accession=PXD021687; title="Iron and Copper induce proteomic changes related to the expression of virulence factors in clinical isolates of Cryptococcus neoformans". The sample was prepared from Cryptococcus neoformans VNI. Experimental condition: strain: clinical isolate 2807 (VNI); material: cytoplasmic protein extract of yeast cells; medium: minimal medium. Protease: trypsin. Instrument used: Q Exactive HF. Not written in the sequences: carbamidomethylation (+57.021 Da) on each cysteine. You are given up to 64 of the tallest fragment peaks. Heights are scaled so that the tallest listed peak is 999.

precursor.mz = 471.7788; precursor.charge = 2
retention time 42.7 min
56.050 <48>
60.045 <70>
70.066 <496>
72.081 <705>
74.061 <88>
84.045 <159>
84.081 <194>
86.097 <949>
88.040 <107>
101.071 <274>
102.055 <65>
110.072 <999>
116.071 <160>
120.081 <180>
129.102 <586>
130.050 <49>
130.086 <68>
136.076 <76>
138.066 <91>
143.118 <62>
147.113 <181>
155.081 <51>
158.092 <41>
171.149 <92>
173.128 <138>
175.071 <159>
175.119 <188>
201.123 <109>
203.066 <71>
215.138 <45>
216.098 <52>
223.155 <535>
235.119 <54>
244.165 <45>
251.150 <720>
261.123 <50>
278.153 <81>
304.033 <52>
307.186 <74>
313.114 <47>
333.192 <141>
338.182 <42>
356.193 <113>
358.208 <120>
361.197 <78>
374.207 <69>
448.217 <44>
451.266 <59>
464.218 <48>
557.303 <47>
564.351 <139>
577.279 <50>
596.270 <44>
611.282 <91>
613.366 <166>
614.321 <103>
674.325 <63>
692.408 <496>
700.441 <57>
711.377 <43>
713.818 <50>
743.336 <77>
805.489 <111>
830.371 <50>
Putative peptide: HLQIIYR
P(correct): 99%
Competing matches: none found
Formula: C44H71N13O10
Calculated mass: 941.5447 Da
Error: -1.7 ppm
Share of listed intensity explained: 46%
Backbone bonds with an ion: 6 of 6
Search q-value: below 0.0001
Protein match: Alpha-1,4 glucan phosphorylase (CNAG_06666, J9VRE2)
Location: 483-489
Precursor neutral mass: 941.543 Da
Assigned peaks:
56.050 <48> <unknown>
60.045 <70> <unknown>
70.066 <496> <unknown>
72.081 <705> <unknown>
74.061 <88> <unknown>
84.045 <159> <Q-NH3 immonium>
84.081 <194> <unknown>
86.097 <949> <L/I immonium>
88.040 <107> <unknown>
101.071 <274> <Q immonium>
102.055 <65> <unknown>
110.072 <999> <H immonium>
116.071 <160> <unknown>
120.081 <180> <unknown>
129.102 <586> <unknown>
130.050 <49> <unknown>
130.086 <68> <unknown>
136.076 <76> <Y immonium>
138.066 <91> <unknown>
143.118 <62> <unknown>
147.113 <181> <unknown>
155.081 <51> <unknown>
158.092 <41> <y1-NH3>
171.149 <92> <unknown>
173.128 <138> <unknown>
175.071 <159> <unknown>
175.119 <188> <y1>
201.123 <109> <unknown>
203.066 <71> <unknown>
215.138 <45> <unknown>
216.098 <52> <unknown>
223.155 <535> <a2>
235.119 <54> <unknown>
244.165 <45> <unknown>
251.150 <720> <b2>
261.123 <50> <unknown>
278.153 <81> <unknown>
304.033 <52> <unknown>
307.186 <74> <unknown>
313.114 <47> <unknown>
333.192 <141> <unknown>
338.182 <42> <y2>
356.193 <113> <unknown>
358.208 <120> <unknown>
361.197 <78> <b3-H2O>
374.207 <69> <unknown>
448.217 <44> <unknown>
451.266 <59> <y3>
464.218 <48> <unknown>
557.303 <47> <unknown>
564.351 <139> <y4>
577.279 <50> <unknown>
596.270 <44> <unknown>
611.282 <91> <unknown>
613.366 <166> <unknown>
614.321 <103> <unknown>
674.325 <63> <unknown>
692.408 <496> <y5>
700.441 <57> <unknown>
711.377 <43> <unknown>
713.818 <50> <unknown>
743.336 <77> <unknown>
805.489 <111> <y6>
830.371 <50> <unknown>